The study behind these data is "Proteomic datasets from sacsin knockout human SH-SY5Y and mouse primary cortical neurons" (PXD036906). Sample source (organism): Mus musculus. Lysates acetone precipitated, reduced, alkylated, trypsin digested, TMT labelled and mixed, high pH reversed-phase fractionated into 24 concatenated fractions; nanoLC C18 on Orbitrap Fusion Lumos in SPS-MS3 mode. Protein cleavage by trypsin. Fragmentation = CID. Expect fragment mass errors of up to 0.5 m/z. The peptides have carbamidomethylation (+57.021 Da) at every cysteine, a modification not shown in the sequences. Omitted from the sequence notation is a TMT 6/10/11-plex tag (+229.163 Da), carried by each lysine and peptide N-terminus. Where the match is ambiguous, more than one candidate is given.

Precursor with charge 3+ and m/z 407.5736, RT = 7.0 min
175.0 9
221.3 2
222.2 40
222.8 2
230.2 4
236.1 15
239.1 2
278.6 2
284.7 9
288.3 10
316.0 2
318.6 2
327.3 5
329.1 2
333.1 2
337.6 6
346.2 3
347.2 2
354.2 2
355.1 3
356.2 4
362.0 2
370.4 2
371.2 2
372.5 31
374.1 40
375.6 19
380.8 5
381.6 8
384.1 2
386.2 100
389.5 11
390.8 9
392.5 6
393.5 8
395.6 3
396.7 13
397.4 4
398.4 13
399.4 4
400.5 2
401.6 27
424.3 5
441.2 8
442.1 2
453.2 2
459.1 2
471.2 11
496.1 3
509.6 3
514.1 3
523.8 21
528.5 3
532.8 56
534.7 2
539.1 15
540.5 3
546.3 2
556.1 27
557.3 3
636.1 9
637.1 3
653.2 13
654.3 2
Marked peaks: 175.0 = y1 +R; 556.1 = y4 +PQR; 653.2 = y5 +P; 327.3 = y5^2; 375.6 = y6^2 +P; 424.3 = y7^2 +P; 374.1 = b2 +GS; 471.2 = b3 +P; 236.1 = b3^2; 284.7 = b4^2 +P; 333.1 = b5^2 +P; 381.6 = b6^2 +P; 523.8 = b8^2 +QR; 441.2 = y3-H2O; 356.2 = b2-H2O; 453.2 = b3-H2O; 372.5 = b6-H2O^2; 346.2 = a2; 401.6 = precursor-H2O^3; 442.1 = y3-H2O isotope; 557.3 = y4 isotope; 654.3 = y5 isotope
ID: GSPPPPQRR (prob. 0.99)
Chemical formula: C50[13C]4H90N17[15N]O14; Explained intensity: 42%; Bonds covered: 6 of 8; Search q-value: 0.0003; From protein: Leucine-zipper-like transcriptional regulator 1 (Lztr1, Q9CQ33); Species: Mus musculus; Precursor neutral mass: 1219.699 Da; Order taken from the database: G1-S2, Q7-R8